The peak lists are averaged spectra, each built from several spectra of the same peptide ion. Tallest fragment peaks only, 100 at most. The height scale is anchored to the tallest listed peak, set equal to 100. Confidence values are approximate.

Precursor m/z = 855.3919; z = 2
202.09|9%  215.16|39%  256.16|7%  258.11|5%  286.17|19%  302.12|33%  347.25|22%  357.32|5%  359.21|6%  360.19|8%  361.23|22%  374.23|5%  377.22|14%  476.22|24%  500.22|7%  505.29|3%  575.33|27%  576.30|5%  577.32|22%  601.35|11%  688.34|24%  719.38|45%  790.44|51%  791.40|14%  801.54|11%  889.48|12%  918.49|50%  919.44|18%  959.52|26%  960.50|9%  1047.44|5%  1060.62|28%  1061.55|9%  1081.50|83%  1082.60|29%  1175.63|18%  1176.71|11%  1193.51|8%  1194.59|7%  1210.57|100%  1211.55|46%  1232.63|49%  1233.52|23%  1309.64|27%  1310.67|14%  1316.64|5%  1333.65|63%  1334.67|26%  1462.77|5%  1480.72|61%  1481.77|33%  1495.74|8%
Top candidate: VDADVEYQAAASEWR
How sure: very strong
Close rivals: -
Matched intensity: 52% | Cleavages seen: 10 of 14 | Organism: Escherichia coli | Order not fixed by the main ion series: V1-D2, S12-E13, W14-R15
Matched peaks: 1210.57 y10, 1081.50 y9, 790.44 y7, 918.49 y8, 1211.55 y10 13C, 719.38 y6, 215.16 b2, 1082.60 y9 13C, 1309.64 y11, 361.23 y2, 577.32 y4, 286.17 b3, 919.44 y8 13C, 791.40 y7 13C, 1310.67 y11 13C, 601.35 a6, 1193.51 y10-NH3, 1495.74 y13, 500.22 b5, 1194.59 y10-NH3 13C, 258.11 a3

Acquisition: The biological source of the sample is Escherichia coli. Which fragmentation method? HCD. The fragment scans are low resolution (about ±0.5 m/z).